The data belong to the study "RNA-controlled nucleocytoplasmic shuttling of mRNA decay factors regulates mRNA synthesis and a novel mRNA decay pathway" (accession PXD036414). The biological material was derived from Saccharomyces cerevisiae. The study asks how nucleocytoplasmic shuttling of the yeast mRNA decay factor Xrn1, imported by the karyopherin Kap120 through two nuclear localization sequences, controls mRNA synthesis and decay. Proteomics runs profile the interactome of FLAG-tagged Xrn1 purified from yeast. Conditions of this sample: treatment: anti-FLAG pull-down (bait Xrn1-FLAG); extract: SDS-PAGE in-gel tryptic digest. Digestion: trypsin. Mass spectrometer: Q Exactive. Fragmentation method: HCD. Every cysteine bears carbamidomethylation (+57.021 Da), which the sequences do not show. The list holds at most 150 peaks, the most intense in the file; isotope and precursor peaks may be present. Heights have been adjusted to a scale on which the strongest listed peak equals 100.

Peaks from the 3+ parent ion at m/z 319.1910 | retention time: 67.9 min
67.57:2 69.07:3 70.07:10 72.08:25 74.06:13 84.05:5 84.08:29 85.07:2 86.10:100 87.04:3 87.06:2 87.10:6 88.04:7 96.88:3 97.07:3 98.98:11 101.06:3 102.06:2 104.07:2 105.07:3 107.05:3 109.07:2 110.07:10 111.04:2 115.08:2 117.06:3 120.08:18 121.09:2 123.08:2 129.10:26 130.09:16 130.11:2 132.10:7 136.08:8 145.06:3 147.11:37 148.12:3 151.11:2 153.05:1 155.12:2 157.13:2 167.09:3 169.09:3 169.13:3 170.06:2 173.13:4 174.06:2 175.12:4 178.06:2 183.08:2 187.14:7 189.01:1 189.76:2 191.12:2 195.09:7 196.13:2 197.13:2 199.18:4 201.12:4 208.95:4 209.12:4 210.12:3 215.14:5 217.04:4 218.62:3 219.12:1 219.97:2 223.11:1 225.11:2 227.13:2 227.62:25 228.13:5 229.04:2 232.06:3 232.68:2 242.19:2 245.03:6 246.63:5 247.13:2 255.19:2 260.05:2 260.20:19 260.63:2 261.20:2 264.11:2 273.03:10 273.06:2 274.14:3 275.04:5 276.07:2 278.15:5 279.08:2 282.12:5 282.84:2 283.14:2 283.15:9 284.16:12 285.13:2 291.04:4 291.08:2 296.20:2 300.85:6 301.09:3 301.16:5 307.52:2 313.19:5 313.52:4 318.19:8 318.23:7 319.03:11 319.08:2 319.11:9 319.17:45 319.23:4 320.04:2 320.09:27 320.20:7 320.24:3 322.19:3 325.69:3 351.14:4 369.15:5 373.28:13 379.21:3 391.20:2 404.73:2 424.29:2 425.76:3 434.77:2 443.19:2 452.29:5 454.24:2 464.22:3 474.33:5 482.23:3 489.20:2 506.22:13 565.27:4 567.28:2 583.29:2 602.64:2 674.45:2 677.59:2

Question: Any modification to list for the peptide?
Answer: Negative.

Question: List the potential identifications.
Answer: SGHSLTLLK
Confidence in the match: high, 99%

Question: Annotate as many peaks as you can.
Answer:
- y1+ +K, 147.11
- y1++, 74.06
- y2+ +L, 260.20
- y3+ +L, 373.28
- y3++, 187.14
- y4+ +T, 474.33
- y6+ +SL, 674.45
- y8++ +GH, 434.77
- b2+ +SG, 145.06
- b3+ +H, 282.12
- b4+ +S, 369.15
- b5+ +L, 482.23
- b6+ +T, 583.29
- y1-H2O+, 129.10
- y1-NH3+, 130.09
- y2-H2O+, 242.19
- y8-H2O++, 425.76
- b3-H2O+, 264.11
- b4-H2O+, 351.14
- b5-H2O+, 464.22
- b6-H2O+, 565.27
- a5+, 454.24
- precursor-H2O+++, 313.19
- Imm-K-NH3, 84.08
- Imm-L/I, 86.10
- Imm-H, 110.07
- Imm-L/I iso1, 87.10
- y1-H2O+ iso1, 130.11
- y1+ iso1, 148.12
- y2+ iso1, 261.20
- precursor-H2O+++ iso1, 313.52

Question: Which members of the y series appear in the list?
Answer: y1, y2, y3, y4, y6 and y8.